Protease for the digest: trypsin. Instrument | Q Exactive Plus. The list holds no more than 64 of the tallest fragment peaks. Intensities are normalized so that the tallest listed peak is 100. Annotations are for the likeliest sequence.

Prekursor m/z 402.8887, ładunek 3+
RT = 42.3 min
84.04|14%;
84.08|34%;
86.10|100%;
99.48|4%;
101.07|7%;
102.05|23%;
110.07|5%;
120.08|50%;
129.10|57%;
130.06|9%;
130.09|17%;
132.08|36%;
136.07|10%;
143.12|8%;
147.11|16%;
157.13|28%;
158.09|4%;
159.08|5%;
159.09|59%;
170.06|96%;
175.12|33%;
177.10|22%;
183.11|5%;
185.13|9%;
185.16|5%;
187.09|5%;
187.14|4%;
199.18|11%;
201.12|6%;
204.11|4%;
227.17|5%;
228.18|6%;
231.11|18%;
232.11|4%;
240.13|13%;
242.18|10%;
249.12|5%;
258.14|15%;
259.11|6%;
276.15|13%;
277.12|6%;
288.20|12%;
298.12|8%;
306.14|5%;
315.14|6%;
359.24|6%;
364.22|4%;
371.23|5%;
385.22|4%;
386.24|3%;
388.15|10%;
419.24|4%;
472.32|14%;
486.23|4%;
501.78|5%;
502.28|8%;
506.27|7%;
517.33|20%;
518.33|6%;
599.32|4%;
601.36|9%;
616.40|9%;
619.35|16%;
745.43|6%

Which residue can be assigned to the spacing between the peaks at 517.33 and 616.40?
Spacing 99.07 -> valine (V), residue mass 99.07.

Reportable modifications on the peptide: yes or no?
The answer is no.

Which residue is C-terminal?
Lysine, written K.

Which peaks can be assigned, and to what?
147.11: y1 +K
276.15: y2 +E
517.33: y4 +LK
616.40: y5 +V
745.43: y6 +E
315.14: b2 +WQ
129.10: y1-H2O
130.09: y1-NH3
258.14: y2-H2O
386.24: y3-H2O
364.22: y6-H2O(2+)
501.78: y8-H2O(2+)
502.28: y8-NH3(2+)
298.12: b2-NH3
371.23: LKE internal
84.04: imm E-H2O
84.08: imm K-NH3
86.10: imm L/I
101.07: imm Q
102.05: imm E
120.08: imm F
159.09: imm W

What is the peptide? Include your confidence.
WQFEVLKEK (prob. 99%)